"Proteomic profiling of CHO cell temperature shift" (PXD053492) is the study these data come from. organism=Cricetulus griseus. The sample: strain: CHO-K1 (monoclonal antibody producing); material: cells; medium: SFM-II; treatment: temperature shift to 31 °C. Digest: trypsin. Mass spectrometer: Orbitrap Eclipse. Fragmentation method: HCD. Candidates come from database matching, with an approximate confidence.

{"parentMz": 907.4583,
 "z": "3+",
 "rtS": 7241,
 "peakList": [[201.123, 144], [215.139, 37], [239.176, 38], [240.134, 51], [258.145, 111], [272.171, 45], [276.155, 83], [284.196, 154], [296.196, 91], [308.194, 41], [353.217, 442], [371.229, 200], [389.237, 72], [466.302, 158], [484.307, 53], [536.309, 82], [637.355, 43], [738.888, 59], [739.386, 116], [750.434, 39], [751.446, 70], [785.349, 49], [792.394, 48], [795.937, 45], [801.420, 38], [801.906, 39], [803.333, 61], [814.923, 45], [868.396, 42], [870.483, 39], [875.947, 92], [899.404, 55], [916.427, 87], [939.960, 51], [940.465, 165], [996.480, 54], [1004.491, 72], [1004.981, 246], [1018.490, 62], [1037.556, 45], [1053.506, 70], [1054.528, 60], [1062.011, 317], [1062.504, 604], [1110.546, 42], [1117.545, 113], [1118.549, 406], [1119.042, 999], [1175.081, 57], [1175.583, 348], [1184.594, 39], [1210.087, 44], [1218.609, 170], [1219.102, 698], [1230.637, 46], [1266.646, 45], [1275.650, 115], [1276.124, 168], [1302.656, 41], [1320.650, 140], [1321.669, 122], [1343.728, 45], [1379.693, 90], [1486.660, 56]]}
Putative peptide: no reliable match
Precursor neutral mass: 2719.353 Da